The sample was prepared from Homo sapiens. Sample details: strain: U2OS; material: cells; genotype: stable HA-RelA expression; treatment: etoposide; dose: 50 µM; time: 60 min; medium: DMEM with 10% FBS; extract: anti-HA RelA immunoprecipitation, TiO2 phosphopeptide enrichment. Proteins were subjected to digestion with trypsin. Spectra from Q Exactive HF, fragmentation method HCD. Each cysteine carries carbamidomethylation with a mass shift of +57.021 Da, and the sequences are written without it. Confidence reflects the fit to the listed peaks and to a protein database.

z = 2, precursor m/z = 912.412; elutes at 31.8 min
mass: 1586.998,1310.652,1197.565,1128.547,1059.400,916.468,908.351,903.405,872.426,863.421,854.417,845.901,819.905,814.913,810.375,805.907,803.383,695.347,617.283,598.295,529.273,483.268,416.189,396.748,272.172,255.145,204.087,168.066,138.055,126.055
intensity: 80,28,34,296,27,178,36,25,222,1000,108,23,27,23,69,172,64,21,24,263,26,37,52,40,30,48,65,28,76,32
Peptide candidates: {"DSGRLS[Phospho]PDLSVCGQPR": 0.99}
Chemical formula: C70H119N24O29PS; Calculated monoisotopic mass: 1822.8033 Da; Protein match: Serine/threonine-protein kinase haspin (HASPIN, Q8TF76); Location: 142-157; Organism: Homo sapiens; Neutral mass: 1822.809 Da; Residues the ladder does not order: D1-R4, P7-D8, S10-V11, C12-Q14, P15-R16
Identified fragments:
ion	m/z
parent-H3PO4++	863.421
y10+	1128.547
b6-H3PO4+	598.295
y8+	916.468
y15-H3PO4++	805.907
b8-H3PO4+	810.375
y7+	803.383
b4+	416.189
y2-NH3+	255.145
b8+	908.351
y11-H3PO4+	1197.565
y2+	272.172
y12-H3PO4+	1310.652
b5+	529.273
parent-H2O++	903.405
y5+	617.283
b7-H3PO4+	695.347